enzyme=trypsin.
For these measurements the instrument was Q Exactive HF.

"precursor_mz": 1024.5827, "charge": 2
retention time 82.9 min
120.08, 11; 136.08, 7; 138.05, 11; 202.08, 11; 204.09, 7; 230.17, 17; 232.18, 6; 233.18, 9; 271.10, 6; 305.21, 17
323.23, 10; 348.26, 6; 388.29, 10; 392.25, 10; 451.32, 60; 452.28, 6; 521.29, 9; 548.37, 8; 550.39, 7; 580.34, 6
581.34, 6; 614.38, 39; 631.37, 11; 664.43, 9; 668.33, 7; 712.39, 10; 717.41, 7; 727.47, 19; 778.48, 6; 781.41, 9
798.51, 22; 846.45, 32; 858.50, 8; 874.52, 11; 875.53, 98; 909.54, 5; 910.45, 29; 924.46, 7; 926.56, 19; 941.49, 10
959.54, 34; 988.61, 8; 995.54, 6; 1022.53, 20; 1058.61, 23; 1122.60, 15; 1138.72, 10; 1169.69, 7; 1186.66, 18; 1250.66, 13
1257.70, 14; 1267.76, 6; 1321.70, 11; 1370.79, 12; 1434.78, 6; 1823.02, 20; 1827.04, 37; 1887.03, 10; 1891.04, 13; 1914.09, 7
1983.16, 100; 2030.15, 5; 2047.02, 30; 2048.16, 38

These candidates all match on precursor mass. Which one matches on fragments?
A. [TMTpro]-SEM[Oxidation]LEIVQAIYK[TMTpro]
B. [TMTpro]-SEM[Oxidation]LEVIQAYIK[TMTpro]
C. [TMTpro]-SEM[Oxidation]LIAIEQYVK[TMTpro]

A - [TMTpro]-SEM[Oxidation]LEIVQAIYK[TMTpro].

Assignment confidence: near certain, 99%
Assigned peaks: 451.32: y1, 614.38: y2, 727.47: y3, 798.51: y4, 926.56: y5, 1138.72: y7, 1267.76: y8, 392.25: b1, 521.29: b2, 668.33: b3, 781.41: b4, 910.45: b5, 1122.60: b7, 1250.66: b8, 1321.70: b9, 1434.78: b10, 909.54: y5-NH3, 717.41: b4-CH4SO, 846.45: b5-CH4SO, 959.54: b6-CH4SO, 1058.61: b7-CH4SO, 1186.66: b8-CH4SO, 1257.70: b9-CH4SO, 1370.79: b10-CH4SO, 2048.16: prec, 136.08: immonium Y, 305.21: tag ion